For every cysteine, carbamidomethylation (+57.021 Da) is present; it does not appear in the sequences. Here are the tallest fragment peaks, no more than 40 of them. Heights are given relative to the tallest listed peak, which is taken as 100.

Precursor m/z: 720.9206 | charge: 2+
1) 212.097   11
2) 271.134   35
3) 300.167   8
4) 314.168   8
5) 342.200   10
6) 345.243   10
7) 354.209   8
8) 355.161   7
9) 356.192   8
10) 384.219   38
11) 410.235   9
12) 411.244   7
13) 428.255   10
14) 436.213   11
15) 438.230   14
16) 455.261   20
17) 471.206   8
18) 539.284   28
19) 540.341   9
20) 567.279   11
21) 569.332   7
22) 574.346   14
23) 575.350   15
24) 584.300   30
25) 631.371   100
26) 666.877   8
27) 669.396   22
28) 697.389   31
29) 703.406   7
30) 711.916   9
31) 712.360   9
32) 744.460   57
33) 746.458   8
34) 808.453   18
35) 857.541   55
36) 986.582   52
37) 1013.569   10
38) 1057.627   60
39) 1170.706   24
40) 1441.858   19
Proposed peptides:
#1 NGVLAELIGTGAVVK - 0.99
PTMs: none; Elemental formula: C64H113N17O20; Calculated mass: 1439.8348 Da; Explained intensity: 69%; Order not fixed by the main ion series: N1-V3, T10-A12, V13-K15
Labelled peaks: 271.134 [b3]; 314.168 [LAE internal]; 345.243 [y3]; 384.219 [b4]; 438.230 [b5-NH3]; 455.261 [b5]; 567.279 [b6-NH3]; 574.346 [y6]; 584.300 [b6]; 631.371 [y7]; 697.389 [b7]; 711.916 [prec-H2O^2+]; 744.460 [y8]; 857.541 [y9]; 986.582 [y10]; 1057.627 [y11]; 1170.706 [y12]

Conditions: Digestion was done with trypsin.